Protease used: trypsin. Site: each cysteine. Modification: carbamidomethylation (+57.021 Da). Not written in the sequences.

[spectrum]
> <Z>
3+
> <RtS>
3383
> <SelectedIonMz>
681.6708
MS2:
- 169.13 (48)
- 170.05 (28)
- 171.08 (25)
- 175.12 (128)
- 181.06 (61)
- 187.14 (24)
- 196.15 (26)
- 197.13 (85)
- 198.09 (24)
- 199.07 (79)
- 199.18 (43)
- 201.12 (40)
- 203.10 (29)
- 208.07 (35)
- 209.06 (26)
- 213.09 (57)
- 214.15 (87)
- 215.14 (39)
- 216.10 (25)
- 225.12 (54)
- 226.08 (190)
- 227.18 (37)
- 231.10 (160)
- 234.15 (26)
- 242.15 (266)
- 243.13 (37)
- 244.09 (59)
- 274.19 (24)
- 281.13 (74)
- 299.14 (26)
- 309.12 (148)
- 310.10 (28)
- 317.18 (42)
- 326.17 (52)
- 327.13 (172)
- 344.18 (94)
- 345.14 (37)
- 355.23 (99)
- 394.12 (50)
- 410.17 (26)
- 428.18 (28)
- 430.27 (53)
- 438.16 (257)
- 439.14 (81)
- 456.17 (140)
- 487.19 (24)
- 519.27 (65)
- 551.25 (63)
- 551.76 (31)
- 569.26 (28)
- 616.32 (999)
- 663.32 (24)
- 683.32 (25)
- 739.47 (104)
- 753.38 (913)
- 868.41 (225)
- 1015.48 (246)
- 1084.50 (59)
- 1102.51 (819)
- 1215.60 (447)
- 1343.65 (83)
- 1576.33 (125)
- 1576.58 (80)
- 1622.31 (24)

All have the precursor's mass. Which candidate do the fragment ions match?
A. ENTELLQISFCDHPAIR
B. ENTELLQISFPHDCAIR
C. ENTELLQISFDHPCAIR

Option: C; peptide: ENTELLQISFDHPCAIR.

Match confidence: high, 99%
Annotation: 175.12 [y1] | 199.18 [LL-CO internal] | 201.12 [IS internal] | 203.10 [TE-CO internal] | 213.09 [TE-H2O internal] | 214.15 [LQ-CO internal] | 215.14 [EL-CO internal] | 216.10 [a2] | 225.12 [EL-H2O internal] | 226.08 [b2-H2O] | 227.18 [LL internal] | 231.10 [TE internal] | 242.15 [LQ internal] | 243.13 [EL internal] | 244.09 [b2] | 326.17 [TEL-H2O internal] | 327.13 [b3-H2O] | 344.18 [TEL internal] | 345.14 [b3] | 355.23 [LLQ internal] | 456.17 [b4-H2O] | 487.19 [SFDH internal] | 519.27 [y4] | 551.76 [y9(2+)] | 569.26 [b5-H2O] | 616.32 [y5] | 663.32 [y11-H2O(2+)] | 753.38 [y6] | 868.41 [y7] | 1015.48 [y8] | 1084.50 [y9-H2O] | 1102.51 [y9] | 1215.60 [y10] | 1343.65 [y11]